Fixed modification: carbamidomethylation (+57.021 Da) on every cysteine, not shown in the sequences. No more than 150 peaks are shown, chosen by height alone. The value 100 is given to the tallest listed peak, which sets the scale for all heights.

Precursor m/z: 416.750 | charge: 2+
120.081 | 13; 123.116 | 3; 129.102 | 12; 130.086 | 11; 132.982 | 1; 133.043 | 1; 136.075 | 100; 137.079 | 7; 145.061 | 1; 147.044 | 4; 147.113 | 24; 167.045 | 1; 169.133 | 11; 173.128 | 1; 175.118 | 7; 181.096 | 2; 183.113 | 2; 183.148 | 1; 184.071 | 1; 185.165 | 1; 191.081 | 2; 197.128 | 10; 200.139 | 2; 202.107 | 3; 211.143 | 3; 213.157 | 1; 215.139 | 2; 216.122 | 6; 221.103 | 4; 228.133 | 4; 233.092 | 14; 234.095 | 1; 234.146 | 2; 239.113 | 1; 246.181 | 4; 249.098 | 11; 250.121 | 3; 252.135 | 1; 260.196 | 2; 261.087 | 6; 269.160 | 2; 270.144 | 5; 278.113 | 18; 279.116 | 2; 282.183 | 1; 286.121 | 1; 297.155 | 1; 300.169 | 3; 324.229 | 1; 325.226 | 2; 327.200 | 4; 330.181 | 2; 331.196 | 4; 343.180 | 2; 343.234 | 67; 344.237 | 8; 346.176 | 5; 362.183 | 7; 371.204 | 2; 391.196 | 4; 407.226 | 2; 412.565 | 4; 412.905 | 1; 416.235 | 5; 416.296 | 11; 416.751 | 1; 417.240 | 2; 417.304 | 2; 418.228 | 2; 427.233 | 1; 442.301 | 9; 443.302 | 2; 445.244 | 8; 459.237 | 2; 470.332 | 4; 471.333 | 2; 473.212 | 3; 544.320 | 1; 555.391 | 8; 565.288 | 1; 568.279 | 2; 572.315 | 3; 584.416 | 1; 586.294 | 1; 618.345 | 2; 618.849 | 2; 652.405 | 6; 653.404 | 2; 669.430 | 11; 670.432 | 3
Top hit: YNLVPVK 0.99
Chemical formula: C40H65N9O10; Intensity explained: 64%; Bond coverage: 6 of 6; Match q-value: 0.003; Source protein: Complement component C9 (C9, P02748); Protein positions: 477-483; Taxon: Homo sapiens; Specificity: one end was not made by the enzyme; Order not fixed by the main ion series: none
Fragment assignments: imm. Y = 136.075; y3 = 343.234; y1 = 147.113; b2 = 278.113; y1-H2O = 129.102; y1-NH3 = 130.086; y6 = 669.430; VP-CO internal = 169.133; VP internal = 197.128; y4 = 442.301; y5 = 555.391; y3+i = 344.237; imm. Y+i = 137.079; b2-NH3 = 261.087; y6-NH3 = 652.405; NL internal = 228.133; y2 = 246.181; b3 = 391.196; NLV internal = 327.200; y6+i = 670.432; a2 = 250.121; NL-CO internal = 200.139; y6-NH3+i = 653.404; y4+i = 443.302; b2+i = 279.116; LV-CO internal = 185.165; precursor(2+) = 416.751; LV internal = 213.157

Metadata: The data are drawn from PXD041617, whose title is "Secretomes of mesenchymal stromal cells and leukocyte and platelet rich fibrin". Source organism: Homo sapiens. Sample conditions: material: L-PRF conditioned medium; extract: conditioned medium, 3 kDa ultrafiltration. Digest: trypsin. The peptide ions were fragmented by HCD; the mass spectrometer was LTQ Orbitrap Elite.